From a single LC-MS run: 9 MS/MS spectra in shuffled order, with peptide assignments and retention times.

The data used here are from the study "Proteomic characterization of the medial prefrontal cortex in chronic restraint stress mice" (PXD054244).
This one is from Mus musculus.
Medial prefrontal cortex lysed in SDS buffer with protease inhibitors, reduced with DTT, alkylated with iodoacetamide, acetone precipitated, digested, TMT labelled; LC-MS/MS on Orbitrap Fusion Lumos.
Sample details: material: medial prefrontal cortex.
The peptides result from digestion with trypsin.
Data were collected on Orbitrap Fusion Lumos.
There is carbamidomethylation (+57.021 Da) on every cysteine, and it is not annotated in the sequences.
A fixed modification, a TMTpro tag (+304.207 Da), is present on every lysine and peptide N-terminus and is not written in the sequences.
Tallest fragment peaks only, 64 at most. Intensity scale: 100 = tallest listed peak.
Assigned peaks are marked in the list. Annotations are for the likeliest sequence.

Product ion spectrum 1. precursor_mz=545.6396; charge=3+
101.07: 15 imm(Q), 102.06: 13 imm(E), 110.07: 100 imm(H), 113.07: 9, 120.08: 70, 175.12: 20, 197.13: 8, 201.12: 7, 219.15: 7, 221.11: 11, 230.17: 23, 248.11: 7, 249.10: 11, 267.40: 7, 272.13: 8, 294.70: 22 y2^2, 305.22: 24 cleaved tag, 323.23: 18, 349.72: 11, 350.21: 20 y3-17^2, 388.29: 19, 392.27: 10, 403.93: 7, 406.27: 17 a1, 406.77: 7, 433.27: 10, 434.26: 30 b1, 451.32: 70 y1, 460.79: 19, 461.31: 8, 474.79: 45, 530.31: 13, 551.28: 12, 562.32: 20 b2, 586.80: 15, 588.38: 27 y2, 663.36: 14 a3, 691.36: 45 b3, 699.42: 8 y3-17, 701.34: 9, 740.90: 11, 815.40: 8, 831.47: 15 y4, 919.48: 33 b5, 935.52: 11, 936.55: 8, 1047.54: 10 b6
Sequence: EQELDQHK (confidence 0.99)
Eluted at 22.4 min

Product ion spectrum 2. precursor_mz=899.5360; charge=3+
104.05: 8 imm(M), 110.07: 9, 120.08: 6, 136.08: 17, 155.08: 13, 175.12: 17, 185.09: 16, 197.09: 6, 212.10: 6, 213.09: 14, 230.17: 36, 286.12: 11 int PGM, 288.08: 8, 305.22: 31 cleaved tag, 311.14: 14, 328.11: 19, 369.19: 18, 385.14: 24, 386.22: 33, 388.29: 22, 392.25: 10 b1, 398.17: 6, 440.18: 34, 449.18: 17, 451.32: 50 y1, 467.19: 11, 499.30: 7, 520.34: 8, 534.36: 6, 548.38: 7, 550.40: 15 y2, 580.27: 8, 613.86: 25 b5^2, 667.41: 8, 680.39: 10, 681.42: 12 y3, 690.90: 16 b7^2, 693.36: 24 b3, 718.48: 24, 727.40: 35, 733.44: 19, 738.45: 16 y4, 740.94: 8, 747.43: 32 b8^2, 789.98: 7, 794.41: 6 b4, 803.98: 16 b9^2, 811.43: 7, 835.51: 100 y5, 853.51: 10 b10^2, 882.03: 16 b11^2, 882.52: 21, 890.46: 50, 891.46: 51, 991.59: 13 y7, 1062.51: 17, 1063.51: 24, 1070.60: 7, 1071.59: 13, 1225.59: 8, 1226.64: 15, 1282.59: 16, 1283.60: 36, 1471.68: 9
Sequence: SWDTKPGLLVGVPGMVK (confidence 0.90)
Eluted at 48.9 min

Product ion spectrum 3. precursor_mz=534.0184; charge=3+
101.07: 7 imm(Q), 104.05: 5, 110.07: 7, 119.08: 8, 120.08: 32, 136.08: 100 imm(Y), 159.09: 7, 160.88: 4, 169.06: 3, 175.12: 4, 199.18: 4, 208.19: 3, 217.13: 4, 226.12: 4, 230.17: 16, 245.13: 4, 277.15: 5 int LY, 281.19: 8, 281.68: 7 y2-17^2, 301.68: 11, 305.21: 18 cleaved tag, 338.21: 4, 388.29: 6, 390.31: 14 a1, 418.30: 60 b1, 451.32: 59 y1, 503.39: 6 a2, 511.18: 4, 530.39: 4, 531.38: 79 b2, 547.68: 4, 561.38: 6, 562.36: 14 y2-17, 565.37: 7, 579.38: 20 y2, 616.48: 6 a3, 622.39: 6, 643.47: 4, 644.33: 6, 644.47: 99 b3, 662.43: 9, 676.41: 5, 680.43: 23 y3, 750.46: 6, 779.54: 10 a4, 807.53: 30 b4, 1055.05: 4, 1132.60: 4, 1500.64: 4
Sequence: LILYLTQK (confidence 0.99)
Eluted at 54.9 min

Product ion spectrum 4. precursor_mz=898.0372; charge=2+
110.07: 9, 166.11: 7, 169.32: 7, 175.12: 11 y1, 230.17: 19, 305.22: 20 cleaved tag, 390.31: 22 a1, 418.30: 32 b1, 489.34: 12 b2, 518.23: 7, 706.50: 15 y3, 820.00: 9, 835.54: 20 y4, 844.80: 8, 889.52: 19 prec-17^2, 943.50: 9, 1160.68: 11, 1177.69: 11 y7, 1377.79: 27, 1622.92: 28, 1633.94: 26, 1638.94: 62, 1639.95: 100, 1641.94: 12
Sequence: IAENVEEVKR (confidence 0.99)
Eluted at 30.1 min

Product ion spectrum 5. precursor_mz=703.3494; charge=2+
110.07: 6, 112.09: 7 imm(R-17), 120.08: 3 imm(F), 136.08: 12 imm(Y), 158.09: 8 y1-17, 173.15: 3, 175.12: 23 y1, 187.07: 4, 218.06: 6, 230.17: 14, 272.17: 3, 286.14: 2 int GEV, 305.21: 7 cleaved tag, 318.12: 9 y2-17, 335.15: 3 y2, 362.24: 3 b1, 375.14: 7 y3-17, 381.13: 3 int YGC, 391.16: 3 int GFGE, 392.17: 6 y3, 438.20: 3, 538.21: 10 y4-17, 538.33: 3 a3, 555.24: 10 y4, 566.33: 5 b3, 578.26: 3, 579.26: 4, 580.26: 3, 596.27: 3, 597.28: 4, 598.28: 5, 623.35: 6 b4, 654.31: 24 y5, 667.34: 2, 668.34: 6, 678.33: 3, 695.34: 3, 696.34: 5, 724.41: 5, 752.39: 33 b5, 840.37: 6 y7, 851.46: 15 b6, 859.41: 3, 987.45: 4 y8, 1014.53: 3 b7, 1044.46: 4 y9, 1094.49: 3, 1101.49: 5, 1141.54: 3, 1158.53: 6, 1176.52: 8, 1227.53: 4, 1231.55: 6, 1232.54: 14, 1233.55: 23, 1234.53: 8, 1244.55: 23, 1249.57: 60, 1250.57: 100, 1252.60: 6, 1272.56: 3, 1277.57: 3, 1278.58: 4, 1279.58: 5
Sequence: GGFGEVYGCR (confidence 0.99)
Eluted at 32.3 min

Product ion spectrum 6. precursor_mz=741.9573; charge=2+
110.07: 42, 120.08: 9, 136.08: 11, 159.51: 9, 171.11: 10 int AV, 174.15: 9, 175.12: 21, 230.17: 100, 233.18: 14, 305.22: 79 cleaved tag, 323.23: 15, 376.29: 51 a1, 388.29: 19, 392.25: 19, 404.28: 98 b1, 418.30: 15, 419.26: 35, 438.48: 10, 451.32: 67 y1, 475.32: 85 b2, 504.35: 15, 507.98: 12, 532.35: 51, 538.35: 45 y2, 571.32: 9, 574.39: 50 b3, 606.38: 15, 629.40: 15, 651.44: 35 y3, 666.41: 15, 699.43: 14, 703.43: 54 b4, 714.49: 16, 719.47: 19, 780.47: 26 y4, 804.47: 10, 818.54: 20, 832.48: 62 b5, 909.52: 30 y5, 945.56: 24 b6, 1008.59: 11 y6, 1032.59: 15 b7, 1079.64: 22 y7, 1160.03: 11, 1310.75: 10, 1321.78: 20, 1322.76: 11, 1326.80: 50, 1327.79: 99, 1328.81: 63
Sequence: VAVEELSK (confidence 0.99)
Probable co-eluting peptide: SLTLVSQK, charge 2, m/z 742.47; its peaks: 606.38 (b3), 666.41 (y3), 719.47 (b4), 818.54 (b5)
Eluted at 35.7 min

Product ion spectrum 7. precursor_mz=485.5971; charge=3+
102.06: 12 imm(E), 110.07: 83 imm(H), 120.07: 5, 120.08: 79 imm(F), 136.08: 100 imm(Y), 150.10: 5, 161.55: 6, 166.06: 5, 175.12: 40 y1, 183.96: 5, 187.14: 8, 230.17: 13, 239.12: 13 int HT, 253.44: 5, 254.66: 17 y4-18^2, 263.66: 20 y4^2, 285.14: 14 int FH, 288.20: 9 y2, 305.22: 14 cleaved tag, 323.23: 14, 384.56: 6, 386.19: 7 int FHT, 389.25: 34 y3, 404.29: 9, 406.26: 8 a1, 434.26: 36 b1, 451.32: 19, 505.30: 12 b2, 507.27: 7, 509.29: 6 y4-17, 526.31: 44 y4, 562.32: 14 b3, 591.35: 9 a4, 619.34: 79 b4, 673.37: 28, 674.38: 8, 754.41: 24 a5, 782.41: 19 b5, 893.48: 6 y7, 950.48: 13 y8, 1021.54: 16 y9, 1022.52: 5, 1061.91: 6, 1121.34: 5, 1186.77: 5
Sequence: EAGGYFHTLR (confidence 0.99)
Eluted at 29.4 min

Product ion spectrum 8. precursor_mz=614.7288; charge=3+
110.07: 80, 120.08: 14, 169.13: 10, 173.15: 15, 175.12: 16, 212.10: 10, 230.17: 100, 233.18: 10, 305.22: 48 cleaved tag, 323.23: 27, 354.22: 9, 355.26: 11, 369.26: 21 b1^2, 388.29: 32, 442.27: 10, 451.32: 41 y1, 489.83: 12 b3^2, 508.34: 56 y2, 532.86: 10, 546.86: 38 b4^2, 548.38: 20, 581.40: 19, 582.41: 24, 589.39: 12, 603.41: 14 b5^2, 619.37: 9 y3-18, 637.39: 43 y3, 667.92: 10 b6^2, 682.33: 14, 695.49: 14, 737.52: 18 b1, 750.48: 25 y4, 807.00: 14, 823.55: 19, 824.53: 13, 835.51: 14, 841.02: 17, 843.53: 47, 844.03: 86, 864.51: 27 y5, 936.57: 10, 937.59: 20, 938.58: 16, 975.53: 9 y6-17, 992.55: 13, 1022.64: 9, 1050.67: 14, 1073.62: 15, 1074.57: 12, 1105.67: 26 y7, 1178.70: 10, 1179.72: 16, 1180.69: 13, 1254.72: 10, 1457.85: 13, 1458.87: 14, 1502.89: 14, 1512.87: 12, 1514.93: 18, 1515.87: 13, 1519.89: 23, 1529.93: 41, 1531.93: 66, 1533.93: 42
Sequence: KLQNLEGK (confidence 0.99)
Eluted at 30.3 min

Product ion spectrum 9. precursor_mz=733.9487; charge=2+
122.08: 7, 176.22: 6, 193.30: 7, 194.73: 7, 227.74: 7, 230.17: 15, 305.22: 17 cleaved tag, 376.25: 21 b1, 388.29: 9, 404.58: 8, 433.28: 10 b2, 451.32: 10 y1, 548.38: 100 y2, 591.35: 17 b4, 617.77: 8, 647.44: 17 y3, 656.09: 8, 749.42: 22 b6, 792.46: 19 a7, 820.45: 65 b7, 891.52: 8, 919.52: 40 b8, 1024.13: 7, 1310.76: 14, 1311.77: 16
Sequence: AGSATGAVPK (confidence 0.99)
Eluted at 24.4 min